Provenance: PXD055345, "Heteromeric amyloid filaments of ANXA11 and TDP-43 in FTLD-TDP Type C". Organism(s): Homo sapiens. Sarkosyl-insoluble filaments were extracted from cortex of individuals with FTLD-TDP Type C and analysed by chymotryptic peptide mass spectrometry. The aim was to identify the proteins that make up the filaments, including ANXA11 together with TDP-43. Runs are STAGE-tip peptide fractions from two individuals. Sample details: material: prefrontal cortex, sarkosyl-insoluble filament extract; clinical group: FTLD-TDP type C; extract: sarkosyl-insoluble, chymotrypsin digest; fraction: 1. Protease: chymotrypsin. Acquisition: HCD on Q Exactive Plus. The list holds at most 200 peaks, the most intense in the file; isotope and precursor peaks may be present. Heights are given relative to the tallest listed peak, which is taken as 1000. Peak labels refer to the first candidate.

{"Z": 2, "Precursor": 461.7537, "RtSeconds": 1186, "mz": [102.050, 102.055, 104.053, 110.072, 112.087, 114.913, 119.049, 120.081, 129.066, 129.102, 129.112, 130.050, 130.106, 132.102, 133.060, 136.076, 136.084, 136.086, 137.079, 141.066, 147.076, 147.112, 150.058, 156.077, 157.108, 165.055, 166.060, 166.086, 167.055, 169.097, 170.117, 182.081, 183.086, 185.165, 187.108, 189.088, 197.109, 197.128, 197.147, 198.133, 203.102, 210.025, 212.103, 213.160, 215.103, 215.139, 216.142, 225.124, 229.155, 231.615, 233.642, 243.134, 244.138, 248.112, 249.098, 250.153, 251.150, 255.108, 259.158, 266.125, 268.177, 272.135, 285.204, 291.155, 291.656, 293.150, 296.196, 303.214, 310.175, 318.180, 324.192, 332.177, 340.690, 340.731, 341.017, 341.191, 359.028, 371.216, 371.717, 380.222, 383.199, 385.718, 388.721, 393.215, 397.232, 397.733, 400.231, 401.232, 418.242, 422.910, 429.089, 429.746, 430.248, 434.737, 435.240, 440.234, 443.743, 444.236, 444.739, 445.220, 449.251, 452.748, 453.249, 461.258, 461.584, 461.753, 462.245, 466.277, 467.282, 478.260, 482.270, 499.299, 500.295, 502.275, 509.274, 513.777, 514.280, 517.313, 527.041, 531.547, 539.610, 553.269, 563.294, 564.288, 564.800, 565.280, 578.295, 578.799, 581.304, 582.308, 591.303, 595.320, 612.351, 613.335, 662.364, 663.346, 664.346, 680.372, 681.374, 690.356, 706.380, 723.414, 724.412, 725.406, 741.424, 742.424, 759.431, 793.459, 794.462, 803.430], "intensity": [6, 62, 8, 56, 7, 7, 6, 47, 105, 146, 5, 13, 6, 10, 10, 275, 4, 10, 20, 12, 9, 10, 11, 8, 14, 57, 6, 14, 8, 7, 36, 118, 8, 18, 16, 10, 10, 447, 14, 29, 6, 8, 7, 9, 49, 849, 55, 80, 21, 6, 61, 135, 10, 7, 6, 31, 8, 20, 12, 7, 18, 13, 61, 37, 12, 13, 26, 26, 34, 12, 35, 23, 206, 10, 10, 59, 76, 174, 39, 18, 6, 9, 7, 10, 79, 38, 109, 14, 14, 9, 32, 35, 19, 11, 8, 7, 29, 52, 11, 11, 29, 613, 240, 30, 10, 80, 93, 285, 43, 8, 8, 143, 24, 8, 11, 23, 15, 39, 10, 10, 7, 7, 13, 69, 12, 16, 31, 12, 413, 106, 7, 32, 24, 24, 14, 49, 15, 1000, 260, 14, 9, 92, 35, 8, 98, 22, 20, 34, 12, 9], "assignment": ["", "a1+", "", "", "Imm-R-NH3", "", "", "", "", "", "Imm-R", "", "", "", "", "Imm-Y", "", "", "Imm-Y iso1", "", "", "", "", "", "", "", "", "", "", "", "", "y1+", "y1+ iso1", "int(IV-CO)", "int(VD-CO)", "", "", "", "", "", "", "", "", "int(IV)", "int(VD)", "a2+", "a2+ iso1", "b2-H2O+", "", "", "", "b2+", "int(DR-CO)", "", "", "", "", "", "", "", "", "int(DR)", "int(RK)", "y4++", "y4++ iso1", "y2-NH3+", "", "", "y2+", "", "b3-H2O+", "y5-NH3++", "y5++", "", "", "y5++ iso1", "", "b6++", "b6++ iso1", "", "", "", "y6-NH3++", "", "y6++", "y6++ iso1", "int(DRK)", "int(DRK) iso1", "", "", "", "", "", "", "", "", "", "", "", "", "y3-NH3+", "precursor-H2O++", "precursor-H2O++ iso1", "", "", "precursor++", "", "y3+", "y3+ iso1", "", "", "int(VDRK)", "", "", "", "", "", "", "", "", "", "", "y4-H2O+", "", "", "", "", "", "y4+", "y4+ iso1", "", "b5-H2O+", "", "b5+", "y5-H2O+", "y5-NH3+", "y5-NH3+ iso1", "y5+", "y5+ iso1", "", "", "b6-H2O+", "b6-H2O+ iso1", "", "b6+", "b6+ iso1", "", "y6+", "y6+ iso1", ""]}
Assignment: EIVDRKY
How sure: 99%
Monoisotopic mass: 921.4920 Da
Precursor mass error: +0.9 ppm
Share of listed intensity explained: 73%
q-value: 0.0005
Protein: Myelin-associated oligodendrocyte basic protein (MOBP, Q13875)
Taxon: Homo sapiens
Neutral mass: 921.493 Da
Order not fixed by the main ion series: none